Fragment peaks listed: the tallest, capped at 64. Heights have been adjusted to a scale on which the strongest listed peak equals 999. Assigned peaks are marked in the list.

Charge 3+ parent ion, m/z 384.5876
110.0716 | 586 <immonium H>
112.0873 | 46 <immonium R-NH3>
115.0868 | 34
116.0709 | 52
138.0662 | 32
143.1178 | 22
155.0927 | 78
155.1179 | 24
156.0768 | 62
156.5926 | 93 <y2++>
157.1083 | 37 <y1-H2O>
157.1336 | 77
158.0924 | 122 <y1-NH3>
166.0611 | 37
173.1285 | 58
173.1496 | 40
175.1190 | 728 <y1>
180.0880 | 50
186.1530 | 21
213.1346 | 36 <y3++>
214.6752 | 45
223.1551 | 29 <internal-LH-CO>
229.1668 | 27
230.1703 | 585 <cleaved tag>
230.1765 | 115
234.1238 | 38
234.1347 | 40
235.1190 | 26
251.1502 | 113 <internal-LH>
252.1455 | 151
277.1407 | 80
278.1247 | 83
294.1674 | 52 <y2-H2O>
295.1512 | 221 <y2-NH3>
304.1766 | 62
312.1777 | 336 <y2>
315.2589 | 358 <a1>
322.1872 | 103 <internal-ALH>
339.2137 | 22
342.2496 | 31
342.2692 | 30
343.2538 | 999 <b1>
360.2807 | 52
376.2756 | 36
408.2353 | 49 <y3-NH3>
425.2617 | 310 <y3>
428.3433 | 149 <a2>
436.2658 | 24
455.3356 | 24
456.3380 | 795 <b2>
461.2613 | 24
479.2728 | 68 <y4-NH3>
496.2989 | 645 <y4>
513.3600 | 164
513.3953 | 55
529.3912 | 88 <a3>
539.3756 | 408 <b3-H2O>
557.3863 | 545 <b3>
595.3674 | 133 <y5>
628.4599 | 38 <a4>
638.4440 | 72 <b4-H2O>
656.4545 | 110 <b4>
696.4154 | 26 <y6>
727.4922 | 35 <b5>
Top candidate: [TMT6plex]-LITVALHR (0.99)
Explained intensity: 82%; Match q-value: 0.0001; Protein match: eEF1A lysine and N-terminal methyltransferase (METTL13, Q8N6R0); Protein positions: 333-340; Order taken from the database: none

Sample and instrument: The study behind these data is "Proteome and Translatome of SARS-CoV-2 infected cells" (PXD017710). Derived from Homo sapiens. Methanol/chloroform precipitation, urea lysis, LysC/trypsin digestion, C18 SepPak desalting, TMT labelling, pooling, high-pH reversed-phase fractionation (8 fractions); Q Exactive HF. Experimental condition: run type: fraction series; material: cells; fraction: 8. Enzyme used for proteolysis: trypsin. Mass spectrometer Q Exactive HF, fragmentation HCD.